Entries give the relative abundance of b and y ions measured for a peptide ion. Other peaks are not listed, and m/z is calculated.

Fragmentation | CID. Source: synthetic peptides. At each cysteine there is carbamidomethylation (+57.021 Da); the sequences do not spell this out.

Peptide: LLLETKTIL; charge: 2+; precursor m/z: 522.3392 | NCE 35
(227.175 40.33) [b2];
(245.186 4.84) [y2];
(288.192 1.61) [y5++];
(340.259 11.29) [b3];
(346.234 3.23) [y3];
(349.726 1.61) [b6++];
(400.250 9.68) [b7++];
(409.255 29.03) [y7++];
(456.792 19.36) [b8++];
(465.797 19.36) [y8++];
(469.302 14.51) [b4];
(474.329 9.68) [y4];
(570.350 8.06) [b5];
(575.376 17.74) [y5];
(698.445 6.45) [b6];
(704.419 30.64) [y6];
(799.492 27.42) [b7];
(817.503 100.00) [y7];
(912.576 43.55) [b8];
(930.587 4.84) [y8]

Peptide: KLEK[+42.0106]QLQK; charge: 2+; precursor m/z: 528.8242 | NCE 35
(242.186 11.00) [b2];
(275.171 7.00) [y2];
(335.200 5.00) [b5++];
(371.229 15.00) [b3];
(388.255 11.00) [y3];
(391.742 6.00) [b6++];
(455.771 2.00) [b7++];
(464.777 11.00) [y7++];
(516.314 11.00) [y4];
(541.334 10.00) [b4];
(669.393 21.00) [b5];
(686.420 43.99) [y5];
(782.477 38.99) [b6];
(815.462 77.98) [y6];
(910.536 52.98) [b7];
(928.546 100.00) [y7]

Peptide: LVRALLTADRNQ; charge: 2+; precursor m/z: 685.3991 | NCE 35
(261.119 2.00) [y2];
(352.670 4.00) [y6++];
(369.261 13.00) [b3];
(417.220 62.99) [y3];
(440.298 4.00) [b4];
(532.247 5.00) [y4];
(553.382 9.00) [b5];
(555.343 37.99) [b10++];
(579.323 5.00) [y10++];
(603.284 16.00) [y5];
(612.365 66.02) [b11++];
(628.857 3.00) [y11++];
(666.466 16.00) [b6];
(704.332 18.99) [y6];
(767.514 9.00) [b7];
(817.416 18.01) [y7];
(838.551 12.00) [b8];
(930.500 14.00) [y8];
(953.578 100.00) [b9];
(1001.537 31.01) [y9]

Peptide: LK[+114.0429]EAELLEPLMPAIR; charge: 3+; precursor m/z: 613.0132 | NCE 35
(243.140 2.00) [b3++];
(356.229 3.00) [b2];
(359.240 1.00) [y3];
(399.239 52.00) [y7++];
(456.293 23.00) [y4];
(463.760 8.00) [y8++];
(485.272 1.00) [b3];
(520.302 3.00) [y9++];
(520.785 37.01) [b8++];
(556.309 17.00) [b4];
(569.311 4.00) [b9++];
(576.844 5.00) [y10++];
(587.333 11.00) [y5];
(625.853 4.00) [b10++];
(676.884 1.00) [y12++];
(685.352 5.00) [b5];
(691.373 11.00) [b11++];
(700.417 2.00) [y6];
(739.900 1.00) [b12++];
(741.405 1.00) [y13++];
(775.418 1.00) [b13++];
(797.470 30.00) [y7];
(798.436 17.00) [b6];
(831.960 10.00) [b14++];
(862.474 100.00) [y14++];
(911.520 5.00) [b7];
(926.513 2.00) [y8];
(1040.562 14.00) [b8]

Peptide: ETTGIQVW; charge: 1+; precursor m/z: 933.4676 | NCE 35
(304.166 1.07) [y2];
(389.167 3.23) [b4];
(432.224 12.90) [y3];
(502.251 4.30) [b5];
(545.308 2.15) [y4];
(602.330 2.15) [y5];
(630.309 24.73) [b6];
(703.377 12.90) [y6];
(729.378 100.00) [b7]